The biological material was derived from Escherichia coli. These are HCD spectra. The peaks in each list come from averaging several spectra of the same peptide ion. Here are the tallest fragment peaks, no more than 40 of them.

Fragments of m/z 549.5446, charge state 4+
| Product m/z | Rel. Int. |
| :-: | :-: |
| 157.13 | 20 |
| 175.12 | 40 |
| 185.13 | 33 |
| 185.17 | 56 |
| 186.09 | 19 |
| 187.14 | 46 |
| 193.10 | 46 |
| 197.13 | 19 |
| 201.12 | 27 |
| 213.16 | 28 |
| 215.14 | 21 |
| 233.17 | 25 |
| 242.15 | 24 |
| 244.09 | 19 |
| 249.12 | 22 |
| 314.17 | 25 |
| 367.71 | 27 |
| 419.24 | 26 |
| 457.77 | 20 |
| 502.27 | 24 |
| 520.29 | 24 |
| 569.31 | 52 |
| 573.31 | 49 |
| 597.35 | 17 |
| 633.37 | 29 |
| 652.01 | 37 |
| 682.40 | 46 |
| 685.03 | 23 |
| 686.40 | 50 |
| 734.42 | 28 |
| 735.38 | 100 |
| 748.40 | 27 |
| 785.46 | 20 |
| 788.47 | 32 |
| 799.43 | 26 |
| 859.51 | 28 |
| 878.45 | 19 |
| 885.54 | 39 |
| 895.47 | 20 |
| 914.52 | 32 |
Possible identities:
* AAVGDALKPFEERVDHALTR | 90%
Calculated mass: 2194.1495 Da | Intensity explained: 24% | Bond coverage: 6 of 19
What each peak is: y1 (175.12), b3 (242.15), int. GDA (244.09), int. KPFE (502.27), y5 (597.35), y17 3+ (652.01), y18 3+ (685.03), y12 2+ (735.38), y13 2+ (799.43)